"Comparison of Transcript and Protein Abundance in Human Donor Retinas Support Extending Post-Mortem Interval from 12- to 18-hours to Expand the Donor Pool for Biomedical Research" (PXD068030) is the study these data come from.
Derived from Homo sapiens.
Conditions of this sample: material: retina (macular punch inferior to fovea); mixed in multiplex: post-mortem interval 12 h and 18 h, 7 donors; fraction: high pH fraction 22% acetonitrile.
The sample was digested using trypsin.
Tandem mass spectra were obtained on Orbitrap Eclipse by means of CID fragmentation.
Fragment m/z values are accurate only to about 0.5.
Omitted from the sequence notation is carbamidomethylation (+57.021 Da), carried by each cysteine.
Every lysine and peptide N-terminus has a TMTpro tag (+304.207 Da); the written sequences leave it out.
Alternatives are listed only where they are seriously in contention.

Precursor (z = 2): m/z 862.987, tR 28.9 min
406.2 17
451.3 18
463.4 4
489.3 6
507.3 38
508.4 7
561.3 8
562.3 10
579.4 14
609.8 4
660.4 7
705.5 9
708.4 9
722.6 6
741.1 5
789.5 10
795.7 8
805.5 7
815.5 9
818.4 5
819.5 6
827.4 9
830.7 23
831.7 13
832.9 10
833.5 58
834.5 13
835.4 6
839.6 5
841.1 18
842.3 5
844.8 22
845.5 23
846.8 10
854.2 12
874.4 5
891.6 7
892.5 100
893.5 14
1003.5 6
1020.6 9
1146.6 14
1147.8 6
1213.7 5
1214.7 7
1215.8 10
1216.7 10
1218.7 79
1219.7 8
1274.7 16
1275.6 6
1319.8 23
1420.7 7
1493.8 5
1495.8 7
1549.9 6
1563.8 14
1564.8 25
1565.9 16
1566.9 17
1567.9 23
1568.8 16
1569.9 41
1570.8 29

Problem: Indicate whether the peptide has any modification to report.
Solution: No, none to report.

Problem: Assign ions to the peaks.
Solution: 892.5 = y5, 1218.7 = y8, 833.5 = b5, 507.3 = b2, 1319.8 = y9, 451.3 = y1, 406.2 = b1, 1274.7 = b9, 893.5 = y5+i, 579.4 = y2, 1146.6 = b8, 834.5 = b5+i, 854.2 = p-18^2, 562.3 = y2-17, 708.4 = y3, 1020.6 = y6, 705.5 = b4, 815.5 = b5-18, 795.7 = y4, 1219.7 = y8+i, 660.4 = y9^2, 805.5 = a5, 508.4 = b2+i, 489.3 = b2-18, 1003.5 = y6-17, 1147.8 = b8+i, 1275.6 = b9+i, 874.4 = y5-18, 609.8 = y8^2

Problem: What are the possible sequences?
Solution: TTPTQPSEQK
Confidence: 99%